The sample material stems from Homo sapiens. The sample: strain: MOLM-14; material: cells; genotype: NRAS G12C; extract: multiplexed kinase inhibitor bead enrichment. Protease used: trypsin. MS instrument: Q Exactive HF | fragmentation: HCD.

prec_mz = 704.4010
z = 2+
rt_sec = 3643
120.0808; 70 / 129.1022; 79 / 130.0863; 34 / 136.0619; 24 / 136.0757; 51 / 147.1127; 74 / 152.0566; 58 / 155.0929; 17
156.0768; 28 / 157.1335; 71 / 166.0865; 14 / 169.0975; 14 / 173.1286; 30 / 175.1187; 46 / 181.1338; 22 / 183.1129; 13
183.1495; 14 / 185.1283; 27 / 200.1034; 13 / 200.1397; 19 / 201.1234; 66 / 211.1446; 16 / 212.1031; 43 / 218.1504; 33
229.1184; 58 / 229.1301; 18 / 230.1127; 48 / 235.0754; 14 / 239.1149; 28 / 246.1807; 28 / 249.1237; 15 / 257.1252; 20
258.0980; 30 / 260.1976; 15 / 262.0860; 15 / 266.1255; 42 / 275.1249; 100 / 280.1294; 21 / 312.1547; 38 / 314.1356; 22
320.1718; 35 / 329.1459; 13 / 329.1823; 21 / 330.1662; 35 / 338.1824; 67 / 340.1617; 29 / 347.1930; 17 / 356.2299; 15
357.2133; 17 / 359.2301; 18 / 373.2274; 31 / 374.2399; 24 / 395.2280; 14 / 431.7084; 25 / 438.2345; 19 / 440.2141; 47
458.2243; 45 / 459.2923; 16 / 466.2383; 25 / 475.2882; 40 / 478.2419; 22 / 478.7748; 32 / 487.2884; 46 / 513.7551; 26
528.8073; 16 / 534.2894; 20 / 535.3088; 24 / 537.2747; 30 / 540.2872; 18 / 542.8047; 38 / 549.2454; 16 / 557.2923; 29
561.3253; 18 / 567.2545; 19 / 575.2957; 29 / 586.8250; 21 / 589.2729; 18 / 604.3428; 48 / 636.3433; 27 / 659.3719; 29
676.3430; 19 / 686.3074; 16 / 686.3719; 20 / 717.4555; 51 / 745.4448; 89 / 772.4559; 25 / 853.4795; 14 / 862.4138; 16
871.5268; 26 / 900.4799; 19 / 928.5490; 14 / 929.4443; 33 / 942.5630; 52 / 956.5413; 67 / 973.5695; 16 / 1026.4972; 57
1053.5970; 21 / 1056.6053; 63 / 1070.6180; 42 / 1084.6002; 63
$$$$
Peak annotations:
  129.1022 y1-H2O
  147.1127 y1
  338.1824 b3
  201.1234 b2
  942.5630 y9
  604.3428 y11++
  1070.6180 y10
  320.1718 b3-H2O
  130.0863 y1-NH3
  218.1504 y2
  537.2747 b5
  173.1286 a2
  659.3719 y6
  636.3433 b6
  871.5268 y8
  466.2383 b4
  772.4559 y7
  1053.5970 y10-NH3
  586.8250 b11-H2O++
  200.1397 y2-H2O
  459.2923 y4
  183.1129 b2-H2O
  329.1459 int AEQ
Match: SIHQAVIAEQLAK
P(correct): 99%
Theoretical neutral mass: 1406.7882 Da
Error: -0.5 ppm
Share of listed intensity explained: 26%
Bonds covered: 9 of 12
Source protein: Conserved oligomeric Golgi complex subunit 5 (COG5, Q9UP83)
Species: Homo sapiens
Termini: one end was not made by the enzyme